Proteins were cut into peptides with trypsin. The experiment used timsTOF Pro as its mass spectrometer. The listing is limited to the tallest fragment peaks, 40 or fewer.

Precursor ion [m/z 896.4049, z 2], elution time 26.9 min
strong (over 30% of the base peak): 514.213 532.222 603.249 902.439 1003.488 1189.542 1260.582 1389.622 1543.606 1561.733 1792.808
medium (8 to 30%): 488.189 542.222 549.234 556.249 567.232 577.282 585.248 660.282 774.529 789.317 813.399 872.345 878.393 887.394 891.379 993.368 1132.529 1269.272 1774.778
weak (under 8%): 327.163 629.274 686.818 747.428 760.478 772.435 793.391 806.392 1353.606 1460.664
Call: ETTAEAGETPEVETAEK, 99%
Modified residues: none
Mass error: -5.9 ppm
Intensity explained: 67%
Backbone bonds with an ion: 9 of 16
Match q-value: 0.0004
Stretches of unproven order: E1-T2, P10-V12, E13-K17
Assigned peaks: 577.282 [y_5]; 902.439 [y_8]; 1003.488 [y_9]; 1132.529 [y_10]; 1189.542 [y_11]; 1260.582 [y_12]; 1389.622 [y_13]; 1460.664 [y_14]; 1561.733 [y_15]; 532.222 [b_5]; 603.249 [b_6]; 660.282 [b_7]; 789.317 [b_8]; 686.818 [y_13-NH3++]; 514.213 [b_5-H2O]; 585.248 [b_6-H2O]; 872.345 [b_9-H2O]; 887.394 [p-H2O++]